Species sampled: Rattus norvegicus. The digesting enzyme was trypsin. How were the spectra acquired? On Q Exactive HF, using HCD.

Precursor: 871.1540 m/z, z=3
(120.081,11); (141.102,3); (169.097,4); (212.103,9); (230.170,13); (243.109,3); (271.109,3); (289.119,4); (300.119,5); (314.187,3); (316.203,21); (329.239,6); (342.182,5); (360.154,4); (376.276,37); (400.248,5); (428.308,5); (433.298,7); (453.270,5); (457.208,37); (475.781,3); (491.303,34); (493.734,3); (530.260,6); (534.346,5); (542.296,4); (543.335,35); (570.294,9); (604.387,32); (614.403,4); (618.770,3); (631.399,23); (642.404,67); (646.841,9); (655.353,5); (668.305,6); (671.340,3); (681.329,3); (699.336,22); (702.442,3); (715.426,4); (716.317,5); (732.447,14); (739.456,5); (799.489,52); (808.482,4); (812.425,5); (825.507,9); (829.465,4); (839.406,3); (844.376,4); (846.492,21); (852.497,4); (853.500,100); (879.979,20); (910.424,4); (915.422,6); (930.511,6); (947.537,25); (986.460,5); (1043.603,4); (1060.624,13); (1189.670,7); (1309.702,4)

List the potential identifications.
[TMT6plex]-VVDVPNPPFDLELTNQLDK[TMT6plex] (confident)

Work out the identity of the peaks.
376.276 y1 +K[TMT6plex], 491.303 y2 +D, 604.387 y3 +L, 732.447 y4 +Q, 846.492 y5 +N, 947.537 y6 +T, 1060.624 y7 +L, 1189.670 y8 +E, 879.979 y13++, 329.239 b1 +[TMT6plex]-V, 428.308 b2 +V, 543.335 b3 +D, 642.404 b4 +V, 739.456 b5 +P, 853.500 b6 +N, 1309.702 b10, 715.426 y4-NH3, 829.465 y5-NH3, 930.511 y6-NH3, 1043.603 y7-NH3, 825.507 a6, 212.103 internal PN, 243.109 internal NQ, 342.182 internal PPF, 360.154 internal PFD, 457.208 internal PPFD, 570.294 internal PPFDL, 668.305 internal PNPPFD, 699.336 internal PPFDLE, 120.081 immonium F, 230.170 whole tag

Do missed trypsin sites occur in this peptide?
No, none.